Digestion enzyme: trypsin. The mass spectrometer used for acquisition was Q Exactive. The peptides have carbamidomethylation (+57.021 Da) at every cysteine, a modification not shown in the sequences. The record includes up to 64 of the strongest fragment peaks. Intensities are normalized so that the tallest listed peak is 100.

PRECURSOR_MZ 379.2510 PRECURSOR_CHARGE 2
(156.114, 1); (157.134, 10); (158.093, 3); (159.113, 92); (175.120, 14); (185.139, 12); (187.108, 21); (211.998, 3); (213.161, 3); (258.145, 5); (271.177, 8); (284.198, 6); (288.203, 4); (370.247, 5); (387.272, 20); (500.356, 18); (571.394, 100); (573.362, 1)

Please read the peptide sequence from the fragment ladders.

The uncharged mass of the precursor at m/z 379.2510 (2+) is 756.487 Da.

The y ions, taken from the C-terminus, build up from water plus a proton (19.018):
y1 175.120: +156.102 = R
y2 288.203: +113.083 = L/I
y3 387.272: +99.069 = V
y4 500.356: +113.084 = L/I
y5 571.394: +71.038 = A
Last y ion to MH+: 186.10 = a gap that fits S + V (order open)

b series, N-terminal end first, starting from the mass of a proton (1.007):
b2 187.108: +186.101 = a gap that fits S + V (order open)
b3 258.145: +71.037 = A

So far the sequence reads {186.101}ALVLR, with masses in place of the unread parts. L = Leu or Ile.

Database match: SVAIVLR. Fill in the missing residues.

- SV: calculated 186.100, observed 186.101
Its calculated mass is 756.486 Da, and the precursor gives 756.487.

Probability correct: 0.99
Labelled peaks: 175.120 -> y1, 288.203 -> y2, 387.272 -> y3, 500.356 -> y4, 571.394 -> y5, 187.108 -> b2, 258.145 -> b3, 158.093 -> y1-NH3, 271.177 -> y2-NH3, 159.113 -> a2, 370.247 -> precursor-H2O²⁺, 213.161 -> int IV, 284.198 -> int VAI